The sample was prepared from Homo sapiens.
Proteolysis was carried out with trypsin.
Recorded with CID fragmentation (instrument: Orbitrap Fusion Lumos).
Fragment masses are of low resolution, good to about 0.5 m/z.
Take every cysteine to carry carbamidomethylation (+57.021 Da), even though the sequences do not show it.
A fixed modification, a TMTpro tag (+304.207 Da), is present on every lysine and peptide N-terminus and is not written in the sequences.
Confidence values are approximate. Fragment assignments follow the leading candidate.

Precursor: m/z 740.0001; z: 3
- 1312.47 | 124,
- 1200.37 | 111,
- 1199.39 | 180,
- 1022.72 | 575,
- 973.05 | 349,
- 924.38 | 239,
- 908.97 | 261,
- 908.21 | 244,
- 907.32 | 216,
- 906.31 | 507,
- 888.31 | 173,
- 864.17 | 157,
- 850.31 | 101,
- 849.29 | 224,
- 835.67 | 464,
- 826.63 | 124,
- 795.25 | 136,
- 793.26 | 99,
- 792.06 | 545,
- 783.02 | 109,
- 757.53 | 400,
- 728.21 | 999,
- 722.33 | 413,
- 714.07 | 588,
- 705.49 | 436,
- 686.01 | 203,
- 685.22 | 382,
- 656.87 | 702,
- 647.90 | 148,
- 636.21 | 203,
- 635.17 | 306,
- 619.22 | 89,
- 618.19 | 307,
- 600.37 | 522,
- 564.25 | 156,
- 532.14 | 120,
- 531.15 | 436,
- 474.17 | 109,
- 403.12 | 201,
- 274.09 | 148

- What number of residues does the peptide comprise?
  Length: 18 residues.

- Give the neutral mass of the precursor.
  Using (m/z − 1.00728) × 3, the mass is 2216.978 Da.

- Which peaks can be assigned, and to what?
  b(8)²⁺	656.87
b(10)²⁺	714.07
b(17)²⁺	1022.72
y(15)²⁺ or b(12)-H2O²⁺	792.06
y(10)	906.31
y(5)	531.15
b(11)²⁺	757.53
b(9)²⁺	685.22
b(16)²⁺	973.05
y(6)	618.19
b(3)	635.17
b(15)²⁺	908.21
b(5)	924.38
y(9)	849.29
y(10) M+1	907.32
y(3)	403.12
b(7)	1199.39
y(10)-H2O	888.31
b(2)	564.25
y(13)²⁺	647.90
y(2)	274.09
b(4)	795.25
b(8)	1312.47
y(5) M+1	532.14
b(7) M+1	1200.37
y(4)	474.17
y(9) M+1	850.31
y(6) M+1	619.22

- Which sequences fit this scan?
  1. CVACECDLGGSSSGAEVR | 0.99

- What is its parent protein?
  LIM domain only protein 7 (LMO7, Q8WWI1), residues 1643 to 1660.

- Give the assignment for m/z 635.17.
  The ion observed at m/z 635.17 is b(3). It represents the first 3 residues (CVA), charge 1+.